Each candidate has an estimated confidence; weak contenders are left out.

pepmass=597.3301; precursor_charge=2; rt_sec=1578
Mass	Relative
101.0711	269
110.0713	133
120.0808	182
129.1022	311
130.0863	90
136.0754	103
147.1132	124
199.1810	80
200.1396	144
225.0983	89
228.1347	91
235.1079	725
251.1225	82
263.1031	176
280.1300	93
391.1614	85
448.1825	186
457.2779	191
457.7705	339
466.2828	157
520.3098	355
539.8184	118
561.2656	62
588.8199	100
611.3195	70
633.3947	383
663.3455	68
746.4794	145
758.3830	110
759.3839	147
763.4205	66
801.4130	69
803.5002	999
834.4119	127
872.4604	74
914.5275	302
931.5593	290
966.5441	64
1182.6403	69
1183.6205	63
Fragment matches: y8 = 803.5002, a2 = 235.1079, y6 = 633.3947, y5 = 520.3098, y9-NH3++ = 457.7705, y1-H2O = 129.1022, y9-NH3 = 914.5275, y9 = 931.5593, Q immonium = 101.0711, y9-H2O++ = 457.2779, b4 = 448.1825, F immonium = 120.0808, b2 = 263.1031, y9++ = 466.2828, y7 = 746.4794, y1 = 147.1132, y10++ = 539.8184, precursor-NH3++ = 588.8199, y1-NH3 = 130.0863, b3 = 391.1614, b5 = 561.2656
Suggested sequence: DFQGLLGSTKK
Match confidence: 99%
Runners-up: none in contention
Modifications: none
Molecular formula: C53H88N14O17
Precursor mass error: +0.4 ppm
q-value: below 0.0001
Residues the ladder does not order: G7-K10

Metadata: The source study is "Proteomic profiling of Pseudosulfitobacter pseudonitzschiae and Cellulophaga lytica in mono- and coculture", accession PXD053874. Species in the dataset: Cellulophaga lytica and Pseudosulfitobacter pseudonitzschiae. The sample: material: cells from agar colonies; medium: RMAR agar (1.2% agar). Proteins were digested with trypsin. The spectra come from Orbitrap Exploris 480, and fragmentation was by HCD.